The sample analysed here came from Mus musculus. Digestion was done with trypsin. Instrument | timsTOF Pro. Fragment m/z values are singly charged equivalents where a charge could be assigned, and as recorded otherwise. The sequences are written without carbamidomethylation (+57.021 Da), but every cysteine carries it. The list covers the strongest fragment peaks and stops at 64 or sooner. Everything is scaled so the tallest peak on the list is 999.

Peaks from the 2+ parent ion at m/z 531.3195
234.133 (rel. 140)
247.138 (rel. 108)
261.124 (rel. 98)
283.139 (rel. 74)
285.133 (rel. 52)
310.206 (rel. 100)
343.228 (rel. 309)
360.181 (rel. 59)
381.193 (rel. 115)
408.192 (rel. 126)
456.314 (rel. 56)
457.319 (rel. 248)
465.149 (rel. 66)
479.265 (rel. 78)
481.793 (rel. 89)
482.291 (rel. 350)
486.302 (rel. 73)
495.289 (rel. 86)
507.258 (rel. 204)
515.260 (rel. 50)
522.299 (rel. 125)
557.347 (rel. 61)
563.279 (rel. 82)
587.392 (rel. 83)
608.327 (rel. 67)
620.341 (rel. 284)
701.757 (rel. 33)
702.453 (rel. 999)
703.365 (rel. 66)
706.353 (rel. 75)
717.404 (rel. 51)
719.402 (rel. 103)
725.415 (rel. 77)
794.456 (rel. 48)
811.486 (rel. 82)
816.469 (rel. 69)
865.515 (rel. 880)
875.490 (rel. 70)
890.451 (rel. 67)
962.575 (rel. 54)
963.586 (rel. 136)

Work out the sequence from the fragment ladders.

The precursor ion at m/z 531.3195 carries charge 2+, so its neutral mass is 1060.624 Da.

y ions read from the C-terminal end; the starting point is water plus a proton (19.018):
y? 343.228: +324.210 = a stretch that the mass alone does not identify
y? 456.314: +113.086 = L/I
y? 702.453: +246.139 = possibly F + V
y? 865.515: +163.062 = Y
y? 962.575: +97.060 = P
Mass difference, last y ion to MH+: 99.06 = V

For the b series, read from the N-terminus and start from a proton (1.007):
b? 507.258: +506.251 = a stretch that the mass alone does not identify
b? 719.402: +212.144 = possibly L/I + V
b? 816.469: +97.067 = P
MH+ less water exceeds the last b ion by 227.15, corresponding to possibly A + R, or K + V

b 507.258 plus y 702.453 differs from the neutral mass plus two protons by 147.07 = F
b 507.258 plus y 456.314 differs from the neutral mass plus two protons by 99.07 = V

These singly charged ions give only part of the sequence: VPYFVLP<gap 227.15>. L is written for L/I.

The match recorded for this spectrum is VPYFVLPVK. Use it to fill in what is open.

- VK: calculated 227.163, observed 227.15
Calculated mass 1060.632 Da; observed 1060.624 Da.

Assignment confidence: 0.99
Peak labels: 261.124 (internal PY); 343.228 (y3); 408.192 (internal PYF); 456.314 (y4); 479.265 (a4); 481.793 (y8++); 507.258 (b4); 620.341 (internal PYFVL); 702.453 (y6); 719.402 (b6); 816.469 (b7); 865.515 (y7); 962.575 (y8)